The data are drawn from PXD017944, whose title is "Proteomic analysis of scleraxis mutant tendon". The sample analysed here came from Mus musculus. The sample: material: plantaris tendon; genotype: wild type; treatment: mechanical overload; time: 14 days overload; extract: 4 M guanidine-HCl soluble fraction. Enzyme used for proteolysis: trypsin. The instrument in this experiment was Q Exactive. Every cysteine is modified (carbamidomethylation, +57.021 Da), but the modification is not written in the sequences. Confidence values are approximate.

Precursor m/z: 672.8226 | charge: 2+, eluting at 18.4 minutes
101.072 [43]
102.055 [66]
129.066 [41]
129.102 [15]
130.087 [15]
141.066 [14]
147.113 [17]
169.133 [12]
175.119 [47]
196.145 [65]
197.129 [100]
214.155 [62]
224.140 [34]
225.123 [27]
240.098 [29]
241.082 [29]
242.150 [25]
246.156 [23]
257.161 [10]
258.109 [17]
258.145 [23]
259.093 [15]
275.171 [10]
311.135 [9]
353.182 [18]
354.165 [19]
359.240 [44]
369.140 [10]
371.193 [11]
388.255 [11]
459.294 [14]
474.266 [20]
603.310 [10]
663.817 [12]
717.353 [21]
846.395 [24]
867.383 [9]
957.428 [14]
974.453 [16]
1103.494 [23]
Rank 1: QLEQENEDLAR [confident, 99%]
Modified residues: none
Calculated mass: 1343.6317 Da
Error: -0.8 ppm
Cleavages seen: 9 of 10
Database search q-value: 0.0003
Neutral mass: 1343.631 Da
Order taken from the database: Q1-L2
Fragment assignments: 175.119: y1 | 246.156: y2 | 359.240: y3 | 474.266: y4 | 603.310: y5 | 717.353: y6 | 846.395: y7 | 974.453: y8 | 1103.494: y9 | 242.150: b2 | 371.193: b3 | 957.428: y8-NH3 | 224.140: b2-H2O | 225.123: b2-NH3 | 353.182: b3-H2O | 354.165: b3-NH3 | 101.072: a1 | 214.155: a2 | 663.817: precursor-H2O++ | 240.098: internal EQ-H2O | 258.109: internal EQ | 102.055: immonium E